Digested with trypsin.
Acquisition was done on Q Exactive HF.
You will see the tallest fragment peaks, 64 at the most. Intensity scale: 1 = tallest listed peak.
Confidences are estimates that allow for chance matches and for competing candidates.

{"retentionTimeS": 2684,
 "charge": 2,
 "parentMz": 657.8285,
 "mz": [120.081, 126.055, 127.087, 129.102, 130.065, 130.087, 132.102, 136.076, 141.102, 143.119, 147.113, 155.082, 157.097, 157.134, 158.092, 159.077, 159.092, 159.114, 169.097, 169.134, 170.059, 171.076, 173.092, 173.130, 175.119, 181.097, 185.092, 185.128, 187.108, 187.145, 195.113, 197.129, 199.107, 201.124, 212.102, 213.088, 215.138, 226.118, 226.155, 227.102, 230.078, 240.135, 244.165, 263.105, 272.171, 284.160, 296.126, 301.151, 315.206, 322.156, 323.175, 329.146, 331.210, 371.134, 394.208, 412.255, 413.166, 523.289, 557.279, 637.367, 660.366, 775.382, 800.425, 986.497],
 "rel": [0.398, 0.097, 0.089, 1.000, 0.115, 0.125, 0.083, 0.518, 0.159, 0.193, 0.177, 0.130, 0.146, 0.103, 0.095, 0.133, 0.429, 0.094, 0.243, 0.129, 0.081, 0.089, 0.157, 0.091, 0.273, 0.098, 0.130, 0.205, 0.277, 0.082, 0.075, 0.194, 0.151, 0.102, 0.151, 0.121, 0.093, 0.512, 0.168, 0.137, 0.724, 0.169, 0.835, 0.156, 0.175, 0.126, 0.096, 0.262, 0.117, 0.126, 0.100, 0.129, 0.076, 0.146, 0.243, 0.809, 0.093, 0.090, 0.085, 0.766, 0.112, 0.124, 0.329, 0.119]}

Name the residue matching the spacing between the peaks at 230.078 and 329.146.
The step is 99.068; valine (V) has residue mass 99.068 and matches it.

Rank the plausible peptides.
1) GGDVWYPQPAPK, very high, 99%

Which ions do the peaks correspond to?
y1-H2O at 129.102, y2 at 244.165, y4 at 412.255, y6 at 637.367, b3 at 230.078, imm. Y at 136.076, imm. W at 159.092, y7 at 800.425, a4 at 301.151, int PQPA at 394.208, y1 at 147.113, y2-H2O at 226.155, b4 at 329.146, y1-NH3 at 130.087, y8 at 986.497, y3 at 315.206, y5-NH3 at 523.289

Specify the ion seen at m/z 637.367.
The peak at m/z 637.367 comes from y6, that is, the last 6 residues (PQPAPK), charge 1+.